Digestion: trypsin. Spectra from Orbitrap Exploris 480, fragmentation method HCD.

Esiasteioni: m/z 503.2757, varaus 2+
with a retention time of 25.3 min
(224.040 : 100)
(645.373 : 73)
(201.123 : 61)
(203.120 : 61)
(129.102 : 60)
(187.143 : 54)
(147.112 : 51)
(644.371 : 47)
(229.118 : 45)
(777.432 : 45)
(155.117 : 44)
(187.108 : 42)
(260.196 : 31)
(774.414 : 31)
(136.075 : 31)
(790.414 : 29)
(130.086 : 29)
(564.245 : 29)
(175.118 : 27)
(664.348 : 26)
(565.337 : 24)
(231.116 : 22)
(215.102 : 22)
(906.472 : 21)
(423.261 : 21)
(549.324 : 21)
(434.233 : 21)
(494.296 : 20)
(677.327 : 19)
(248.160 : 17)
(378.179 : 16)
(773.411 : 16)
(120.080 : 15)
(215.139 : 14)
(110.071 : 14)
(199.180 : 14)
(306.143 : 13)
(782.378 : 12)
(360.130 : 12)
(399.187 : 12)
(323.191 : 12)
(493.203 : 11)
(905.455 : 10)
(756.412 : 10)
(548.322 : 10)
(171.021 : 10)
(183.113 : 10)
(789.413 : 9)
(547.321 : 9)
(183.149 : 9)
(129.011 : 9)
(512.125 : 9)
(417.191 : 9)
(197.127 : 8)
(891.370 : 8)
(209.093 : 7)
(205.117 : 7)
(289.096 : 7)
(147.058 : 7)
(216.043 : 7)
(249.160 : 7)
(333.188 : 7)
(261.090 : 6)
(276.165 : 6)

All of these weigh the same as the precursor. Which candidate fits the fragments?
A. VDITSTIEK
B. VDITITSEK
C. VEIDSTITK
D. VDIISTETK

Chosen: C (VEIDSTITK). b and y ions with a match: 3 for A, 3 for B, 7 for C and 4 for D.

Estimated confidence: 0.99
Fragment annotation:
y1-H2O 129.10
y1-NH3 130.09
y1 147.11
a2 201.12
b2 229.12
y2 248.16
y5 549.32
y6 664.35
y7 777.43
y8 906.47
Further peaks fit a co-eluting peptide: VMEPLTASR, 2+, precursor 502.26. Ions: y1 175.12, b2 231.12, y3 333.19, y4 434.23, y5 547.32, y6 644.37, y7 773.41